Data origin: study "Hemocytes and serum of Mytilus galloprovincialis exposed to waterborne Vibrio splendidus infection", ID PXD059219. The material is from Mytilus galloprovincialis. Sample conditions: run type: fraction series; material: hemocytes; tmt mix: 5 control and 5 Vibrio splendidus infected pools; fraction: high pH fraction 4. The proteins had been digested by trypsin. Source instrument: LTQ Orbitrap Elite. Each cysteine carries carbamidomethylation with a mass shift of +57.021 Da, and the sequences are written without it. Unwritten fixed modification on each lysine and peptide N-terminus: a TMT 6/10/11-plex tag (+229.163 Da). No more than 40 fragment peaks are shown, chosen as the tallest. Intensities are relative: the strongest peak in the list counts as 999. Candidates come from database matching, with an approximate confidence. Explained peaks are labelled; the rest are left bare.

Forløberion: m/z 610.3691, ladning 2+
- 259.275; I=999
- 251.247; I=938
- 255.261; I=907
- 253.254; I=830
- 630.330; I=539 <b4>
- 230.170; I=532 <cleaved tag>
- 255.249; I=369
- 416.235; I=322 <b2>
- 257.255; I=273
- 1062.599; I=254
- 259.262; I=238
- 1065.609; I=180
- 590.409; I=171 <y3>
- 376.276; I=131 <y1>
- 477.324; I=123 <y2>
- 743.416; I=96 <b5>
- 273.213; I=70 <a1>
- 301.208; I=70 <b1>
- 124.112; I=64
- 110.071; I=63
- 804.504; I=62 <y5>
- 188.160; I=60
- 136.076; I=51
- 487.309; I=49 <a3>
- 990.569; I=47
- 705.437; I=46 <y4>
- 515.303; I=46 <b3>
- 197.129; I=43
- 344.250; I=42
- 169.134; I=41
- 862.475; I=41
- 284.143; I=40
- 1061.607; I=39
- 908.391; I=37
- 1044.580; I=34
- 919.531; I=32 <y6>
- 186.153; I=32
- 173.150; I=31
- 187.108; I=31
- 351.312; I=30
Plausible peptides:
  ADVDITK: 0.50
  ADVDLTK: 0.50
Observed mass: 1218.724 Da